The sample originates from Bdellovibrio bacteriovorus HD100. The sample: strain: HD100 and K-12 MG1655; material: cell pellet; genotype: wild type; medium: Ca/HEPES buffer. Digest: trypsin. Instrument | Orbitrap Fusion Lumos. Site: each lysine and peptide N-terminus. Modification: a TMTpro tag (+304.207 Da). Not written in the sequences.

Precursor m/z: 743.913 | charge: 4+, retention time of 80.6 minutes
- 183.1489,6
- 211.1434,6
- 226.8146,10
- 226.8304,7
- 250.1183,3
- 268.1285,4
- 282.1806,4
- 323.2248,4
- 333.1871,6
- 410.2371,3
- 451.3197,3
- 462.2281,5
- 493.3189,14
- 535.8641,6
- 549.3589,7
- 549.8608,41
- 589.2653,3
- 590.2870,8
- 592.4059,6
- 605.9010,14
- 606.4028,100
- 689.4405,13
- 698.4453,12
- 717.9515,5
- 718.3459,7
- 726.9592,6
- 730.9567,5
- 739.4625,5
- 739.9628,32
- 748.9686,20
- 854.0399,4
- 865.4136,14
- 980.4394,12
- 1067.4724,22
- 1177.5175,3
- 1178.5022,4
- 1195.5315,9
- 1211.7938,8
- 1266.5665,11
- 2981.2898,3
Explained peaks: 333.1871 is y3 +SAR, 462.2281 is y4 +E, 590.2870 is y5 +Q, 718.3459 is y6 +Q, 865.4136 is y7 +F, 980.4394 is y8 +D, 1067.4724 is y9 +S, 1195.5315 is y10 +Q, 1266.5665 is y11 +A, 493.3189 is b3^2 +KFT, 549.8608 is b4^2 +L, 1211.7938 is b5 +L, 606.4028 is b5^2, 698.4453 is b7^2 +PS, 748.9686 is b8^2 +T, 854.0399 is b10^2 +PL, 1177.5175 is y10-H2O, 1178.5022 is y10-NH3, 589.2653 is y10-H2O^2, 689.4405 is b7-H2O^2, 739.9628 is b8-H2O^2, 183.1489 is internal LP-CO, 211.1434 is internal LP, 282.1806 is internal PLA, 410.2371 is internal PLAQ
Putative peptide: KFTLLPSTPLAQSDFQQESAR - firm, 99%
PTMs: only the fixed ones
Elemental formula: C121[13C]14H216N30[15N]4O40
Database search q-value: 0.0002
From protein: Putative esterase/lipase (Bd0737, Q6MPV3)
Residues: 22-42
Taxon: Bdellovibrio bacteriovorus
Precursor neutral mass: 2971.623 Da
Stretches of unproven order: K1-T3, P6-S7, P9-L10, S19-R21